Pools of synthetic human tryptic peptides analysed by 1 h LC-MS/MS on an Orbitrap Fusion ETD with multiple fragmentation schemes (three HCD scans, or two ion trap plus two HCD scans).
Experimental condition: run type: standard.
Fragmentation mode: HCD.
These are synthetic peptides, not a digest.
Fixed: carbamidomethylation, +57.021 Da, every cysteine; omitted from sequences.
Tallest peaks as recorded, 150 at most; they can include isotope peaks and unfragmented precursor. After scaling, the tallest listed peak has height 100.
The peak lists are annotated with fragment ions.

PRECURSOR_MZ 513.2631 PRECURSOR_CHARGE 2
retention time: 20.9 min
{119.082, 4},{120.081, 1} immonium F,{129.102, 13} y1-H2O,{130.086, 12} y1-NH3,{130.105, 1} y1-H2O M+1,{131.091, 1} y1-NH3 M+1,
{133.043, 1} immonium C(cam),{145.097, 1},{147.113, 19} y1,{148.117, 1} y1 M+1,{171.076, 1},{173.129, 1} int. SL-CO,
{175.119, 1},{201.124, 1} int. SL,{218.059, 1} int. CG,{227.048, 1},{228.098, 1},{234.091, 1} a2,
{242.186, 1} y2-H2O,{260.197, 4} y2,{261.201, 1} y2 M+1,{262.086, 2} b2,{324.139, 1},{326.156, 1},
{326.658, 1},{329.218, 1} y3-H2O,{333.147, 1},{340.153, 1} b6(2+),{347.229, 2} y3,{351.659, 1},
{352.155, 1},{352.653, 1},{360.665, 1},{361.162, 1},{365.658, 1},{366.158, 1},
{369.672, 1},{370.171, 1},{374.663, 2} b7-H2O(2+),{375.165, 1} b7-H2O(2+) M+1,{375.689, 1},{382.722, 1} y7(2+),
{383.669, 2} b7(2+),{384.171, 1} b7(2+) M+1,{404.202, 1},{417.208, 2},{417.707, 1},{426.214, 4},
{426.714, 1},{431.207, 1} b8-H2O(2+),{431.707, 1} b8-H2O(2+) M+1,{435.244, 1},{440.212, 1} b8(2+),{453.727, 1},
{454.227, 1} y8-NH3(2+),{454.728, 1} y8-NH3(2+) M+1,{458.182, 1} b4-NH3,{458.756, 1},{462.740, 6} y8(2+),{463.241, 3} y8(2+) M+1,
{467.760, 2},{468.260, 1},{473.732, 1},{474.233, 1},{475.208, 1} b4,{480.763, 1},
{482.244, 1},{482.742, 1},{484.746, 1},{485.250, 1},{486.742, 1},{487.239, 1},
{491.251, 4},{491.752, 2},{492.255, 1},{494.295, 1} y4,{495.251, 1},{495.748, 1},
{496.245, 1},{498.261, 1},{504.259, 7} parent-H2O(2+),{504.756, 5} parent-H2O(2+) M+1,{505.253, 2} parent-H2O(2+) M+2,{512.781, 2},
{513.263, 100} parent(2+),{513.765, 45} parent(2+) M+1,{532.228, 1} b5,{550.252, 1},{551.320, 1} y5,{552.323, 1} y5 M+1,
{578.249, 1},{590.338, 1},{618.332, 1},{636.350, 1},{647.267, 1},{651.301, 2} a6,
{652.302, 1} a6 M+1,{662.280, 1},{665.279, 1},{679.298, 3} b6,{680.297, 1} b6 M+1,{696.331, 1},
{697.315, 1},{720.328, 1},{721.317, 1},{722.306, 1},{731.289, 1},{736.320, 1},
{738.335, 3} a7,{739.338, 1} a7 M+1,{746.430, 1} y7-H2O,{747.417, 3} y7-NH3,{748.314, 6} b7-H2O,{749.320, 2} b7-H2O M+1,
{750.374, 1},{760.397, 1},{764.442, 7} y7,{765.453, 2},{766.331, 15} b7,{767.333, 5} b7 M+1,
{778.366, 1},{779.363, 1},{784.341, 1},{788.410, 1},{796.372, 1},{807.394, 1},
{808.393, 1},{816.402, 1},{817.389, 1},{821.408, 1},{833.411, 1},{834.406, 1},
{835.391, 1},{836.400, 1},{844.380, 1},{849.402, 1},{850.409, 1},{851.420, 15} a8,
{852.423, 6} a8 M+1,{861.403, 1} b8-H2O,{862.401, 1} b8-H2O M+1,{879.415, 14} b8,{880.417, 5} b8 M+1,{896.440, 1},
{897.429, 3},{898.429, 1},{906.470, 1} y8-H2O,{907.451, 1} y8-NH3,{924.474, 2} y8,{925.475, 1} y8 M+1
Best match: TCGRGFSLK
P(correct): 99%
Next best: -
Elemental formula: C43H72N14O13S
Calculated monoisotopic mass: 1024.5124 Da
Precursor error: -0.7 ppm
Explained intensity: 84%
Order not shown by the fragments: G3-R4